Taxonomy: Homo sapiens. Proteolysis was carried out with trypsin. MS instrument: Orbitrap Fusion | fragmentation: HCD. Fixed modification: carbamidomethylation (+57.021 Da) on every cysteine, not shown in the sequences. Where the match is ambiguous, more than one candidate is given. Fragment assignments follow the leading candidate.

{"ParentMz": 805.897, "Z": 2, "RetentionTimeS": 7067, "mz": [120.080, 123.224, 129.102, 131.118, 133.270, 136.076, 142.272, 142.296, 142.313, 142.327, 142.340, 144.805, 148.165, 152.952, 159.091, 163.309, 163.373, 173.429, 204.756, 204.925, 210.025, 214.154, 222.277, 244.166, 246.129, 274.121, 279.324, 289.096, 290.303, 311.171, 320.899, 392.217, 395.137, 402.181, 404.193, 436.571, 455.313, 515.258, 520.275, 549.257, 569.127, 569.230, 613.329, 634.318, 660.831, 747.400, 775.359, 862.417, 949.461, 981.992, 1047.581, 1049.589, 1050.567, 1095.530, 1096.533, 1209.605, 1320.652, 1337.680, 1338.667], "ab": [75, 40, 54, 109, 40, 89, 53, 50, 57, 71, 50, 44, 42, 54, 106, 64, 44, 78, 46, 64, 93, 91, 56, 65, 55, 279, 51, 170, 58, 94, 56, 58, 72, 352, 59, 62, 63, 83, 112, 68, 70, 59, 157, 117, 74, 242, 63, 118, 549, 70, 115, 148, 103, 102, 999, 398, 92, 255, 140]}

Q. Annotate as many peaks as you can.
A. 520.275 -> y4 | 634.318 -> y5 +N | 747.400 -> y6 +L | 862.417 -> y7 +D | 949.461 -> y8 +S | 1096.533 -> y9 +F | 1209.605 -> y10 +I | 1337.680 -> y11 +Q | 274.121 -> b2 +LC | 402.181 -> b3 +Q | 515.258 -> b4 +I | 1320.652 -> y11-17 | 660.831 -> y11-17^2+ | 246.129 -> a2 | 289.096 -> int. CQ | 120.080 -> imm(F) | 136.076 -> imm(Y)

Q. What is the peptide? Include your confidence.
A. LCQIFSDLNATYR(+10.01) (99%)

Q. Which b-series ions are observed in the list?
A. b2, b3 and b4.

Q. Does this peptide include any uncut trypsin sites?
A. The peptide contains none.

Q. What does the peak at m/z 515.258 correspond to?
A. m/z 515.258, ion b4, the first 4 residues (LCQI), charge 1+.